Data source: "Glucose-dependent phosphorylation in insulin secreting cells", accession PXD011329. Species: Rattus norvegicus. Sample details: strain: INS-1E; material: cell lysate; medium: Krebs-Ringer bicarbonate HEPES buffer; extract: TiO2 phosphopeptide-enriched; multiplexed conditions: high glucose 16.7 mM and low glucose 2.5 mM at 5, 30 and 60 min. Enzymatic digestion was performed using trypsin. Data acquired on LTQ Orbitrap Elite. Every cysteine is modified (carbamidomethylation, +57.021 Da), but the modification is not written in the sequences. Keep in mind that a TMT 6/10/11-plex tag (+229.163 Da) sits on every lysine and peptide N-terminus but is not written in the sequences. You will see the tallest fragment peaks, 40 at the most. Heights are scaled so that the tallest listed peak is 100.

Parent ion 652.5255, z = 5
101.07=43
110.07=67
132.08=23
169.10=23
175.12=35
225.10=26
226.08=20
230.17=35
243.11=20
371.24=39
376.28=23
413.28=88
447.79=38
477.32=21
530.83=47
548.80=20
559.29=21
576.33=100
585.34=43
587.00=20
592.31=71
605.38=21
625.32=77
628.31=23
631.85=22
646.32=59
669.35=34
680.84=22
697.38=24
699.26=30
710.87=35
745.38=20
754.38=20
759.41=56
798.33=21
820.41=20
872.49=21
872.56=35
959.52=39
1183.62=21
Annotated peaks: 175.12 (y1 +R), 371.24 (y3 +PV), 413.28 (y5++ +PK), 625.32 (y8++ +PCS[+79.9663]), 559.29 (b3 +EEA), 646.32 (b4 +S), 759.41 (b5 +L), 872.49 (b6 +L), 959.52 (b7 +S), 548.80 (b8++ +H), 1183.62 (b9 +S), 592.31 (b9++), 669.35 (b11++ +PG), 820.41 (b14++ +TSN), 447.79 (y6-H3PO4++), 576.33 (y8-H3PO4++), 680.84 (y9-NH3++), 697.38 (y10-H3PO4++), 628.31 (b4-H2O), 710.87 (b12-H2O++), 754.38 (b13-H2O++), 225.10 (internal SH), 243.11 (internal NQ), 101.07 (immonium Q), 110.07 (immonium H), 230.17 (intact tag)
Hits:
1. EEASLLSHSPGTSNQNQPCS[+79.9663]PKPVR [0.99]
Modifications: phosphorylation on S20
Calculated mass: 3257.5906 Da
Intensity explained: 74%
Backbone bonds with an ion: 13 of 24
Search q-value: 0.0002